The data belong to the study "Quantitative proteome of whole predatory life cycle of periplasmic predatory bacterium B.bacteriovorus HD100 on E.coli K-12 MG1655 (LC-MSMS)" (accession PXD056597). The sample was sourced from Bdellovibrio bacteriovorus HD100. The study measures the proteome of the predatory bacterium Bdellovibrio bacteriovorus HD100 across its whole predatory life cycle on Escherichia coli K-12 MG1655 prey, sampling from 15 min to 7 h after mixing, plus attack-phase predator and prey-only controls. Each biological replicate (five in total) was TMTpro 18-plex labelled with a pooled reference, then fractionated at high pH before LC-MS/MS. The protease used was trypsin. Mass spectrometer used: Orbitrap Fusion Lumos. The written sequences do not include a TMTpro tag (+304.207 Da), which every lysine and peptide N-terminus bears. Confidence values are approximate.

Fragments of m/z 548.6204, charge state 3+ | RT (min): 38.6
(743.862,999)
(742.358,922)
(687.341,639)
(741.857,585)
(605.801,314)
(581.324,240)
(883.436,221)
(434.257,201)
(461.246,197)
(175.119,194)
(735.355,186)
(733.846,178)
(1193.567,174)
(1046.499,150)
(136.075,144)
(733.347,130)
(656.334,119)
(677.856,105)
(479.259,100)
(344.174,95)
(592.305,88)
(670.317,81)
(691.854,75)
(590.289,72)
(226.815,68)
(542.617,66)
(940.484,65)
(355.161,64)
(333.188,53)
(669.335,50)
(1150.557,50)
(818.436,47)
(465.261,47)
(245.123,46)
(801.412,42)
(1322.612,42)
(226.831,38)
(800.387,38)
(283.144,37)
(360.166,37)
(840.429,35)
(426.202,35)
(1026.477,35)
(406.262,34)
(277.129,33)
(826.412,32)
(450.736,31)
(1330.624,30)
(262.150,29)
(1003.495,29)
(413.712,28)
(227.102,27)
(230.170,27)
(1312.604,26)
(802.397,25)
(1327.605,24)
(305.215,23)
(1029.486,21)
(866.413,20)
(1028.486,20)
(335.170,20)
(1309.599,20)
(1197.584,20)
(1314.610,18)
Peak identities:
y1: 175.119
y2: 262.150
y3: 333.188
y4: 461.246
y5: 590.289
y6: 687.341
y6++: 344.174
y8++: 450.736
y10++: 605.801
b1: 434.257
b2: 581.324
b4: 801.412
b5++: 479.259
b7++: 592.305
b8++: 656.334
b9++: 691.854
y2-NH3: 245.123
y6-H2O: 669.335
y6-NH3: 670.317
y6-H2O++: 335.170
y7-NH3: 826.412
y7-NH3++: 413.712
y8-NH3: 883.436
y9-NH3: 1046.499
y10-NH3: 1193.567
b5-NH3: 940.484
a1: 406.262
precursor-H2O+++: 542.617
int(PE): 227.102
int(PEQ): 355.161
immonium Y: 136.075
intact tag: 305.215
Proposed sequence: EFYGRPEQASR, 99%
Elemental formula: C66[13C]7H111N19[15N]2O22
Monoisotopic mass: 1642.8388 Da
Error: +0.3 ppm
Explained intensity: 49%
Cleavages seen: 10 of 10
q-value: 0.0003
Species: Bdellovibrio bacteriovorus
Measured neutral mass: 1642.839 Da
Residues the ladder does not order: none